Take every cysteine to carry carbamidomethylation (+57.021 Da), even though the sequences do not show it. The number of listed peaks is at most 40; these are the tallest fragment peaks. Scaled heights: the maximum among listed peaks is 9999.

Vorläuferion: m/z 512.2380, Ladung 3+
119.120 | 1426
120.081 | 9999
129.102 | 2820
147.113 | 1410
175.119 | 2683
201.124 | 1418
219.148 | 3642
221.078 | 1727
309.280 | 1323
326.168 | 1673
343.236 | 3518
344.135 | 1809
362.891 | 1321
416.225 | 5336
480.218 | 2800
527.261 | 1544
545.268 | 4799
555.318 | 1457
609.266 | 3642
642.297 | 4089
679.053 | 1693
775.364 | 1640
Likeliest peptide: MPDLNAANVESAM[Oxidation]R
P(correct): 90%
Runners-up: none close
Calculated mass: 1533.6916 Da
Share of listed intensity explained: 41%
Backbone bonds with an ion: 4 of 13
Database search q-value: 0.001
Protein: Large ribosomal subunit protein uL11 (rplK, Q97RZ6)
Taxon: Streptococcus pneumoniae
Precursor neutral mass: 1533.692 Da
Order taken from the database: M1-A6, A7-V9, S11-M13
Peak identities:
y1	175.119
PDL internal	326.168
y4-CH4SO	416.225
y4	480.218
y5-CH4SO	545.268
y5	609.266
b6	642.297

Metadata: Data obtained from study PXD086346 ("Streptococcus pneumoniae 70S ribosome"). Material from Streptococcus pneumoniae TIGR4 was analysed. The sample: strain: TIGR4; material: purified 70S ribosome; genotype: wild type; extract: in-gel trypsin digest, three gel slices. Proteolysis: trypsin. Spectra from Q Exactive HF.